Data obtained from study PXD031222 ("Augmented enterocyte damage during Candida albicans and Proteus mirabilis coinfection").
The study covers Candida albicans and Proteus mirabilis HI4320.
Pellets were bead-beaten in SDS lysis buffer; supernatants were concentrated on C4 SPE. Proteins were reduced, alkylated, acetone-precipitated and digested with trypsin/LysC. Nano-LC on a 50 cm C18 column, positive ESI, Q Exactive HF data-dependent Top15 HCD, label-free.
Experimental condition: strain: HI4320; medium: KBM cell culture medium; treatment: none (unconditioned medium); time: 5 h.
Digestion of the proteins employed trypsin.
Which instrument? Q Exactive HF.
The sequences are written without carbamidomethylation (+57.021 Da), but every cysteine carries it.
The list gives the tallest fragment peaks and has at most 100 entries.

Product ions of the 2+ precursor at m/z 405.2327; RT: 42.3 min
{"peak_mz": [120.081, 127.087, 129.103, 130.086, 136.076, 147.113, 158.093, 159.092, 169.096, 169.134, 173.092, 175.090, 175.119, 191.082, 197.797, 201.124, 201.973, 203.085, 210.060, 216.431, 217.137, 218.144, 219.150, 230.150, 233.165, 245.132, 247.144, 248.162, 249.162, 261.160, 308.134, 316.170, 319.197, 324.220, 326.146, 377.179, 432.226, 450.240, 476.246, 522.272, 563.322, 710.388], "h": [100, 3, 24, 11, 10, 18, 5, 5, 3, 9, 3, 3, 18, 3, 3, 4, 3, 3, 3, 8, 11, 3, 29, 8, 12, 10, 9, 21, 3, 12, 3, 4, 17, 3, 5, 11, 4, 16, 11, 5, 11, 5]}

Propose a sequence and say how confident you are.
VFIMATK
Certainty: 0.98
Competing matches: none found

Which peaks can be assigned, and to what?
y1 +K = 147.11, y2 +T = 248.16, y3 +A = 319.20, y4 +M = 450.24, y5 +I = 563.32, y6 +F = 710.39, b2 +VF = 247.14, y1-H2O = 129.10, y1-NH3 = 130.09, y2-H2O = 230.15, y4-H2O = 432.23, a2 = 219.15, internal-AT = 173.09, internal-MA-CO = 175.09, internal-MA = 203.09, internal-IM-CO = 217.14, internal-FI-CO = 233.17, internal-IM = 245.13, internal-FI = 261.16, internal-IMA = 316.17, imm. F = 120.08

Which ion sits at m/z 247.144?
m/z 247.144 = b2; the first 2 residues (VF), charge 1+.